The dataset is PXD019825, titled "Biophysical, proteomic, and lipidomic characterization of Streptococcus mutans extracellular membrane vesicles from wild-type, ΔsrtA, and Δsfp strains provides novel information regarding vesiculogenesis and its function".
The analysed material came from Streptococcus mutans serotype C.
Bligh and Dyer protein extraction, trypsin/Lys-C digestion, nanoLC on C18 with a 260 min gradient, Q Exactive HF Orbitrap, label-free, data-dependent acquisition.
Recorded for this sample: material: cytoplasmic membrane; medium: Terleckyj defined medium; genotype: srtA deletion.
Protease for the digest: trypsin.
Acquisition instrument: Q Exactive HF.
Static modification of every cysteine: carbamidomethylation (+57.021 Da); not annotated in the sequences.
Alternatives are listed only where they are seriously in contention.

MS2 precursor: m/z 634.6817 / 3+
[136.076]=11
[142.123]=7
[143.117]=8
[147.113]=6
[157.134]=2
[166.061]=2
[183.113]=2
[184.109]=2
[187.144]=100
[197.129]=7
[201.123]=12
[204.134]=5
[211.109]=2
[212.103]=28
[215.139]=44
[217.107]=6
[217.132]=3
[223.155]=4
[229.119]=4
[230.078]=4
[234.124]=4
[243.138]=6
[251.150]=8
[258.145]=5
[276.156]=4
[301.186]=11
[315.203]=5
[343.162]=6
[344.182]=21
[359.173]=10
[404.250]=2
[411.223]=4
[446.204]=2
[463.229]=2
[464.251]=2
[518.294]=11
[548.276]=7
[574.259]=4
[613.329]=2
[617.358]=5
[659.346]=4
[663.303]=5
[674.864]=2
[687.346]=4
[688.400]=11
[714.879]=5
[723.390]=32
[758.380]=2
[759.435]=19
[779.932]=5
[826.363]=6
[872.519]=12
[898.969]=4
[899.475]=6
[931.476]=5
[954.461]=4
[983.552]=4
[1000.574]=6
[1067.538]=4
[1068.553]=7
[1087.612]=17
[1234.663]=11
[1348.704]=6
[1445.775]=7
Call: TIEIPNFSQLAAVNKEK
Reliability: 0.99
Close rivals: none in contention
Modified residues: none; Molecular formula: C85H140N22O27; Monoisotopic mass: 1901.0258 Da; Mass error: -1.3 ppm; Bonds covered: 14 of 16; Protein's organism: Streptococcus mutans; Neutral mass: 1901.023 Da; Stretches of unproven order: T1-I2, N6-F7
Labelled peaks: 147.11: y1+; 184.11: int(PN-CO); 187.14: a2+; 197.13: b2-H2O+; 212.10: int(PN); 215.14: b2+; 258.15: y2-H2O+; 276.16: y2+; 344.18: b3+; 359.17: int(PNF); 404.25: y3+; 446.20: int(PNFS); 518.29: y4+; 574.26: int(PNFSQ); 617.36: y5+; 674.86: y12++; 687.35: int(PNFSQL); 688.40: y6+; 714.88: y13-NH3++; 723.39: y13++; 759.44: y7+; 779.93: y14++; 872.52: y8+; 983.55: y9-NH3+; 1000.57: y9+; 1087.61: y10+; 1445.78: y13+
Looks chimeric with: INDLTDPNM[+15.9949]LAHLLKYDSTQGR [z=4] - 343.16: b3+; 548.28: y5+; 663.30: y6+; 826.36: y7+; 954.46: y8+